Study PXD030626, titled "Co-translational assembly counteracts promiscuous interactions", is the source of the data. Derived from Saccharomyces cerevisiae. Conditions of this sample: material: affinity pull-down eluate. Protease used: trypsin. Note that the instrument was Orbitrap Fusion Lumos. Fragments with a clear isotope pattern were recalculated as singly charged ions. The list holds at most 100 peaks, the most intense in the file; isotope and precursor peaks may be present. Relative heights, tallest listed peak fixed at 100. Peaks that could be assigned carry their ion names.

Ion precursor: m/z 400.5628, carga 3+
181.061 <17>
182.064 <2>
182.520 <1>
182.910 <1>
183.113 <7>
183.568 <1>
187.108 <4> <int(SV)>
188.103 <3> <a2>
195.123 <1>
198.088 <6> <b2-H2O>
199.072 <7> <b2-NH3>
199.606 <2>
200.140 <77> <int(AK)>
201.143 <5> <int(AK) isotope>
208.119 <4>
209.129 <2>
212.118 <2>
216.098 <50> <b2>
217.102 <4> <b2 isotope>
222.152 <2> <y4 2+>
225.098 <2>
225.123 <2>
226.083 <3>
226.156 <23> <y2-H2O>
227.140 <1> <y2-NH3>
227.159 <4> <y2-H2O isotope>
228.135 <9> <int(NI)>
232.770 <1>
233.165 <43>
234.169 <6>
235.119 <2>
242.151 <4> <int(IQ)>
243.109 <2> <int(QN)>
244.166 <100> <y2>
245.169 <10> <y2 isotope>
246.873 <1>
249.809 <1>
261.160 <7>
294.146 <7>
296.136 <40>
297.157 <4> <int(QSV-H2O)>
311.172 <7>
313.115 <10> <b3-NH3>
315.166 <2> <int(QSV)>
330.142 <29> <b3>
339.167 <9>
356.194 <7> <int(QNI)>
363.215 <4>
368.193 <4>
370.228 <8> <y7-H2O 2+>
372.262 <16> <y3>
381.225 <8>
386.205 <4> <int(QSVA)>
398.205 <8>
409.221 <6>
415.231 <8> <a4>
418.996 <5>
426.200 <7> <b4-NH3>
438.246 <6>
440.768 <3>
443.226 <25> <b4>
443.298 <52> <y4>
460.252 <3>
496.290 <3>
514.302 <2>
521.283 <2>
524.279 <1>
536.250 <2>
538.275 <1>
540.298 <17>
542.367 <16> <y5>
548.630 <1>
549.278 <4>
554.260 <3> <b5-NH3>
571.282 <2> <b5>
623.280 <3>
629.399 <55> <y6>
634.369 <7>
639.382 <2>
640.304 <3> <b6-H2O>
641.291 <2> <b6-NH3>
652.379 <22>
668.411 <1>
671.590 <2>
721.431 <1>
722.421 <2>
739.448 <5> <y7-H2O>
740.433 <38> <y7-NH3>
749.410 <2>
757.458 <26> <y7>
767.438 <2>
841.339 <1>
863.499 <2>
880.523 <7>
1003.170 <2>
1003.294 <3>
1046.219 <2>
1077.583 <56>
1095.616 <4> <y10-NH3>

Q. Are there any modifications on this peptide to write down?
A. No modifications to list.

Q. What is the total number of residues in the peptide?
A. 11 residues.

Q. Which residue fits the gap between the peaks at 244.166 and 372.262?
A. It works out to 128.096, which fits lysine (K) (residue mass 128.095).

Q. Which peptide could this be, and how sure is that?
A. SQNIQSVAKPK
Certainty: 99%

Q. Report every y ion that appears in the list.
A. y2, y3, y4, y5, y6 and y7.

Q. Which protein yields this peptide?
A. Pyruvate carboxylase 2 (PYC2, P32327), residues 1085 to 1095.